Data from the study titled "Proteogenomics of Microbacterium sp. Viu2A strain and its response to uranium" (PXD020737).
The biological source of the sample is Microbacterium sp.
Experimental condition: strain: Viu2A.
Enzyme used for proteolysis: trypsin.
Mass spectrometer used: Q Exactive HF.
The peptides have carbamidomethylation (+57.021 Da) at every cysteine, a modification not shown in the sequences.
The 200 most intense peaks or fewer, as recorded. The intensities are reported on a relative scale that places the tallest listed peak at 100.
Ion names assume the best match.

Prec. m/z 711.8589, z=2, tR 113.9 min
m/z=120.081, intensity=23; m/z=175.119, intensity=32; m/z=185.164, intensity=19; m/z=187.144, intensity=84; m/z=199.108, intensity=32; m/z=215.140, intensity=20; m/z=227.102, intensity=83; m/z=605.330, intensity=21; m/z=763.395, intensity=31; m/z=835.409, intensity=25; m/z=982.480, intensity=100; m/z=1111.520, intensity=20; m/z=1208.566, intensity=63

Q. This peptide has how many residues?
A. The peptide has 11 residues.

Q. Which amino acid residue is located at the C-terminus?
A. Arginine, i.e. R.

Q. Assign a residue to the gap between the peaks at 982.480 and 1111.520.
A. The interval measures 129.040 and matches glutamate (E), residue mass 129.043.

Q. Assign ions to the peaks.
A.
m/z 175.119: y1 +R
m/z 835.409: y6
m/z 982.480: y7 +F
m/z 1111.520: y8 +E
m/z 1208.566: y9 +P
m/z 215.140: b2 +TL
m/z 187.144: a2
m/z 199.108: int. PE-CO
m/z 227.102: int. PE
m/z 120.081: imm(F)

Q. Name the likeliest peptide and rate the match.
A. TLPEFTMLWER
Chance of being right: 99%